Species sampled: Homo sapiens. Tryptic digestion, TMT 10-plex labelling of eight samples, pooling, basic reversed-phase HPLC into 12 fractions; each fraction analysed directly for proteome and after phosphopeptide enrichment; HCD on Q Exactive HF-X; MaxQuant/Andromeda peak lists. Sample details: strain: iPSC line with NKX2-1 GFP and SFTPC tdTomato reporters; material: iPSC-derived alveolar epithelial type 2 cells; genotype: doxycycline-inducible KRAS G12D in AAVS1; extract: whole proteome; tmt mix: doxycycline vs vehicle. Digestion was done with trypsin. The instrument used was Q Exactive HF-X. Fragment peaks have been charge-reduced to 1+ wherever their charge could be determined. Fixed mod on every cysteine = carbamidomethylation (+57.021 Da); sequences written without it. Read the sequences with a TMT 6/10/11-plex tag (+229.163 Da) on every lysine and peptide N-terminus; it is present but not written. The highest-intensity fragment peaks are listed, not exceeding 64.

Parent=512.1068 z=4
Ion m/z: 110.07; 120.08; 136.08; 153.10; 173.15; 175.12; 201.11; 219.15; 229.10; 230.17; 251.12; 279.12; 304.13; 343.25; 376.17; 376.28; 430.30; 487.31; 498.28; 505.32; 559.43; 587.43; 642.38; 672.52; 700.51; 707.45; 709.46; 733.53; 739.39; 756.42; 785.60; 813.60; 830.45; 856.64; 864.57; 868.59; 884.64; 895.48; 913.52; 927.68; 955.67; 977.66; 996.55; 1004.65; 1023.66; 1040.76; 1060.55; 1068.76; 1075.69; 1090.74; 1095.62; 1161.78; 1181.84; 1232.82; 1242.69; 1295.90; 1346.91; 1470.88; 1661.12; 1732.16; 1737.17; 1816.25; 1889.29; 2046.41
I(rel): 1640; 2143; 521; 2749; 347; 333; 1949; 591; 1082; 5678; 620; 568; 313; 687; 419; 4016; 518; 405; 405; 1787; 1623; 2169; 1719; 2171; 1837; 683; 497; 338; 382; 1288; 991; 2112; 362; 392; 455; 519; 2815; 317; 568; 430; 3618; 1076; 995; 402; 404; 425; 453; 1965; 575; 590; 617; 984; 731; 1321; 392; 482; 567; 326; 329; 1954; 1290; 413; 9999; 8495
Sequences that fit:
- KILAAIIMKK (confidence 99%)
Formula: C85[13C]16H181N17[15N]4O19S; Monoisotopic mass: 2044.3982 Da; Error: -0.0 ppm; Intensity explained: 41%; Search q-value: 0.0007; Protein: Double-stranded RNA-specific adenosine deaminase (ADAR, P55265); Residues: 867-876; Protein's organism: Homo sapiens; Order not fixed by the main ion series: none
Peak assignments: y1 = 376.28, y2 = 733.53, y3 = 864.57, y4 = 977.66, y5 = 1090.74, y6 = 1161.78, y7 = 1232.82, b1 = 587.43, b2 = 700.51, b3 = 813.60, b4 = 884.64, b5 = 955.67, b6 = 1068.76, b7 = 1181.84, a1 = 559.43, a2 = 672.52, a3 = 785.60, a4 = 856.64, a5 = 927.68, a6 = 1040.76, intact tag = 230.17